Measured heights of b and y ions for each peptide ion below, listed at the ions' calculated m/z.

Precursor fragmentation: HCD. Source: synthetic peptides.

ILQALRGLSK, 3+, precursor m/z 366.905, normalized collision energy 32
147.113 390 y1
227.175 90 b2
234.145 350 y2
280.679 20 y5 2+
337.221 30 y6 2+
347.229 20 y3
372.740 160 y7 2+
404.250 100 y4
436.769 240 y8 2+
493.311 240 y9 2+
560.352 90 y5
673.436 290 y6
744.473 999 y7
752.478 80 b7
872.531 230 y8

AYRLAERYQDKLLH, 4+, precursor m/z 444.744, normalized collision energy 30
156.077 999 y1
191.626 20 y3 2+
196.108 50 b3 2+
235.108 30 b2
255.674 60 y4 2+
269.161 220 y2
313.187 80 y5 2+
358.201 50 y8 3+
382.245 270 y3
391.209 150 b3
430.741 110 b7 2+
503.272 140 b12 3+
504.293 90 b4
510.340 60 y4
512.272 70 b8 2+
514.623 190 y12 3+
540.967 100 b13 3+
568.978 779 y13 3+
575.330 40 b5
576.301 230 b9 2+
601.320 90 y9 2+
633.815 669 b10 2+
636.838 100 y10 2+
697.862 190 b11 2+
754.404 70 b12 2+

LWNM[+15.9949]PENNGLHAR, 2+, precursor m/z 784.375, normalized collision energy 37
175.119 260 y1
246.156 60 y2
300.171 290 b2
383.215 110 y3
414.214 180 b3
504.254 100 y9 2+
553.320 100 y5
781.406 190 y7
910.449 90 y8
1007.502 999 y9
1268.580 80 y11

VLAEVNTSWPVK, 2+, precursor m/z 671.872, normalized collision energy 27
147.113 80 y1
213.160 549 b2
246.181 20 y2
284.197 140 b3
343.234 280 y3
413.239 160 b4
465.756 20 y8 2+
512.308 60 b5
529.313 80 y4
565.796 60 y10 2+
616.345 70 y5
622.338 50 y11 2+
717.393 90 y6
727.398 10 b7
814.430 30 b8
831.436 370 y7
930.504 360 y8
1000.510 20 b9
1059.547 300 y9
1130.584 999 y10
1243.668 60 y11

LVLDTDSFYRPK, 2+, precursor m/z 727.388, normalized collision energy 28
147.113 20 y1
213.160 919 b2
244.166 190 y2
326.244 100 b3
399.219 10 y6 2+
400.267 130 y3
441.271 100 b4
507.256 140 y8 2+
542.318 30 b5
563.330 140 y4
564.770 150 y9 2+
605.809 10 b10 2+
621.312 999 y10 2+
657.345 40 b6
670.846 250 y11 2+
710.398 110 y5
797.430 270 y6
912.457 210 y7
1013.505 290 y8
1128.532 430 y9
1210.610 80 b10
1241.616 589 y10
1340.684 20 y11

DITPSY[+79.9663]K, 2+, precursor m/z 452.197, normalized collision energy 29
147.113 240 y1
229.118 410 b2
287.617 230 y4 2+
330.166 100 b3
338.141 160 y5 2+
390.142 270 y2
477.174 250 y3
574.227 999 y4
675.275 490 y5

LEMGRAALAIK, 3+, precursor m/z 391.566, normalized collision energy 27
147.113 350 y1
243.134 180 b2
260.197 110 y2
331.234 50 y3
365.189 20 b7 2+
400.261 110 y8 2+
444.318 20 y4
465.781 999 y9 2+
530.303 899 y10 2+
586.392 20 y6
729.371 50 b7
842.455 10 b8
913.492 150 b9